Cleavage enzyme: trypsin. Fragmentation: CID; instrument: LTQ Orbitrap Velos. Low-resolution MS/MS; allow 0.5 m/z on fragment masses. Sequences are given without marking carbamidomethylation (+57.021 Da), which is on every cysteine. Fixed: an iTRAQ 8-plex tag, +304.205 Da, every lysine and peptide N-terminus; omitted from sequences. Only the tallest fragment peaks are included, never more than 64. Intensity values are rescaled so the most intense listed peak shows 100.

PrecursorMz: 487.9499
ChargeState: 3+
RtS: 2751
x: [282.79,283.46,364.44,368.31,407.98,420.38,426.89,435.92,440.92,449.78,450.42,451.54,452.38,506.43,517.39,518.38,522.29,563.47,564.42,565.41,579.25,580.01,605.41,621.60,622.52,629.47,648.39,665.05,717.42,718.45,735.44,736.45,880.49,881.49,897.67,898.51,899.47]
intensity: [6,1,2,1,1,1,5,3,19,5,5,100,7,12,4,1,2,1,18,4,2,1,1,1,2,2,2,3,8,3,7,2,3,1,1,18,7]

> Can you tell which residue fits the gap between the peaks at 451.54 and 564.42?
Between the peaks lies a gap of 112.88, matching leucine or isoleucine (L/I), for which the residue mass is 113.08.

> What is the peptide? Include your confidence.
DLDSYLK
Reliability: 0.85

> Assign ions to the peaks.
282.79 [y2++], 364.44 [y3++], 440.92 [b5-H2O++], 449.78 [b5++], 451.54 [y1], 452.38 [y1 iso1], 506.43 [b6++], 564.42 [y2], 565.41 [y2 iso1], 648.39 [b3], 717.42 [b4-H2O], 718.45 [b4-H2O iso1], 735.44 [b4], 736.45 [b4 iso1], 880.49 [b5-H2O], 881.49 [b5-H2O iso1], 898.51 [b5], 899.47 [b5 iso1]

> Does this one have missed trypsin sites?
None present.

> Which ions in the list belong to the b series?
b3, b4, b5 and b6.